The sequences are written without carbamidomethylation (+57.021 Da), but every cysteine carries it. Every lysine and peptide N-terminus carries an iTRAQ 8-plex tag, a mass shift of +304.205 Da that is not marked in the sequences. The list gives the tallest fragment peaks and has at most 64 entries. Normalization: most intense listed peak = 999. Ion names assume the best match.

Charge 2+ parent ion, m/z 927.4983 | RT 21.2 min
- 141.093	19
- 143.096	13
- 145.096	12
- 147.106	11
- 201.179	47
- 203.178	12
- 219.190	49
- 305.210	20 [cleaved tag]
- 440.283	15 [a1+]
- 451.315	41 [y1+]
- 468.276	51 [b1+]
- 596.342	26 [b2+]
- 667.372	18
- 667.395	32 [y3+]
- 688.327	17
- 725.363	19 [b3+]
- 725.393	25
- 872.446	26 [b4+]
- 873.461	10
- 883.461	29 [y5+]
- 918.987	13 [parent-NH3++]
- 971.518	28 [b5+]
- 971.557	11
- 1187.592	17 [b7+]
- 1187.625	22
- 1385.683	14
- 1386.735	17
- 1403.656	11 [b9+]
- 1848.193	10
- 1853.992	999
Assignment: YQEFVTDSEK
Confidence in the match: firm, 99%
Mass error: +8.2 ppm; Explained intensity: 20%; Backbone bonds with an ion: 7 of 9; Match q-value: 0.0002; Protein's organism: Arachis hypogaea; Neutral mass: 1852.982 Da; Residues the ladder does not order: T6-D7, S8-E9

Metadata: The sample was sourced from Arachis hypogaea. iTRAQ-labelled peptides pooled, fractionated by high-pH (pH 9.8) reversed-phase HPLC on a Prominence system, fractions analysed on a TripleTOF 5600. The sample: run type: fraction series; material: shell; extract: high-pH reversed-phase peptide fraction; itraq channels: mixed treatment conditions. Protease used: trypsin. Recorded on TripleTOF 5600.